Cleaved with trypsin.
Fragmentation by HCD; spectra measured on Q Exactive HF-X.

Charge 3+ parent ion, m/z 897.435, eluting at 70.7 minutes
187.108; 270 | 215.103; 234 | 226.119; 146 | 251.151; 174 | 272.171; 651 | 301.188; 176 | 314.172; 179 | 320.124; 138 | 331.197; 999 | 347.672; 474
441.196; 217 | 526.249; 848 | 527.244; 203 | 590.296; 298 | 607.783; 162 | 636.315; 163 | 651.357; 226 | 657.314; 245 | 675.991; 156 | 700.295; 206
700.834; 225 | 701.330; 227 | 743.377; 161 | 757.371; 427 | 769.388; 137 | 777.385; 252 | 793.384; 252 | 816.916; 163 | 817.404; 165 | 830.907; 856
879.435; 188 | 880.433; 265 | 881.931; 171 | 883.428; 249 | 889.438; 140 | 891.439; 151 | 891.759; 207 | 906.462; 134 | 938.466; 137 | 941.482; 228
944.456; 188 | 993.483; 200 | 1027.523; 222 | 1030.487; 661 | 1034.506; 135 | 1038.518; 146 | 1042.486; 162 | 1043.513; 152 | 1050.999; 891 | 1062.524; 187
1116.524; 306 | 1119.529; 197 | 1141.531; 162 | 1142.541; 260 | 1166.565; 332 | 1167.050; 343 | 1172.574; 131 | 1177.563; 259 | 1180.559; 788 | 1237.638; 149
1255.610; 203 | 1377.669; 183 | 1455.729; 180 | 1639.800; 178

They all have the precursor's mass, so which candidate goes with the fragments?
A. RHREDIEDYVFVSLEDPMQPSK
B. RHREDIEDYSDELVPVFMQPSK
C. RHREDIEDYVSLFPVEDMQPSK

Answer C: RHREDIEDYVSLFPVEDMQPSK. Series b and y, matched ions: 12 for A, 9 for B and 18 for C.

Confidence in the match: very high
Interpreted peaks: internal VS = 187.108; internal QP = 226.119; y3-NH3 = 314.172; y3 = 331.197; b5^2+ = 347.672; internal PVED = 441.196; b8^2+ = 526.249; y5 = 590.296; b9^2+ = 607.783; b10^2+ = 657.314; internal PVEDMQ = 700.295; b11^2+ = 700.834; b11^2+ 13C = 701.330; b12^2+ = 757.371; b13^2+ = 830.907; b14^2+ = 879.435; prec-H2O^3+ = 891.439; prec-NH3^3+ = 891.759; b16^2+ = 993.483; y9 = 1030.487; b17-NH3^2+ = 1042.486; b17^2+ = 1050.999; b18^2+ = 1116.524; y10 = 1177.563; b19^2+ = 1180.559; y12 = 1377.669; y14 = 1639.800